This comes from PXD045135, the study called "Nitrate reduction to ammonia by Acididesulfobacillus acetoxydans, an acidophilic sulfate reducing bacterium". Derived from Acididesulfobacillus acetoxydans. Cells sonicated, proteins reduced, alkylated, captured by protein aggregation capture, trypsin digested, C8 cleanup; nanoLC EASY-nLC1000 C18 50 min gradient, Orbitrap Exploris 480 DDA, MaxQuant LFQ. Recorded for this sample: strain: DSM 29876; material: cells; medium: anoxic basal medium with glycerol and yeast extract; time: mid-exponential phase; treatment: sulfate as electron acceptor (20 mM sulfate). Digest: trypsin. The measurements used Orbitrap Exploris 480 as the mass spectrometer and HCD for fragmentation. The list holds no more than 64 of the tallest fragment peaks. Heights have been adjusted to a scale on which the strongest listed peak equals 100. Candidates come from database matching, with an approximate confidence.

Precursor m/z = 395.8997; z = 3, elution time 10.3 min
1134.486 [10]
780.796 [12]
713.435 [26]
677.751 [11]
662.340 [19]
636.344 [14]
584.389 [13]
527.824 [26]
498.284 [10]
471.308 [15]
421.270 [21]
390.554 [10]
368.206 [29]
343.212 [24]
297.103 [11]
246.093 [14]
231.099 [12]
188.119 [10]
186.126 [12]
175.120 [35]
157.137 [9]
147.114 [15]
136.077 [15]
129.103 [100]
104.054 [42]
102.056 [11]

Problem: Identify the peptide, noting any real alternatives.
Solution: MNVKEIKAPR [99%]

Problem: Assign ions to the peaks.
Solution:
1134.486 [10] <unknown>
780.796 [12] <unknown>
713.435 [26] <y6>
677.751 [11] <unknown>
662.340 [19] <unknown>
636.344 [14] <unknown>
584.389 [13] <y5>
527.824 [26] <y9^2>
498.284 [10] <unknown>
471.308 [15] <y4>
421.270 [21] <y7^2>
390.554 [10] <unknown>
368.206 [29] <unknown>
343.212 [24] <y3>
297.103 [11] <unknown>
246.093 [14] <b2>
231.099 [12] <unknown>
188.119 [10] <unknown>
186.126 [12] <unknown>
175.120 [35] <y1>
157.137 [9] <unknown>
147.114 [15] <unknown>
136.077 [15] <unknown>
129.103 [100] <unknown>
104.054 [42] <imm. M>
102.056 [11] <imm. E>

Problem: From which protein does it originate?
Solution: 1-deoxy-D-xylulose-5-phosphate synthase (DEACI_0480, A0A8S0X1R0), residues 1 to 10.

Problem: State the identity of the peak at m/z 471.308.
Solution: Peak m/z 471.308 -> y4: the last 4 residues (KAPR), charge 1+.

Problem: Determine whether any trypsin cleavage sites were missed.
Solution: No cut occurred after K4 and K7, so the count is 2.

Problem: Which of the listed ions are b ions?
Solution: b2.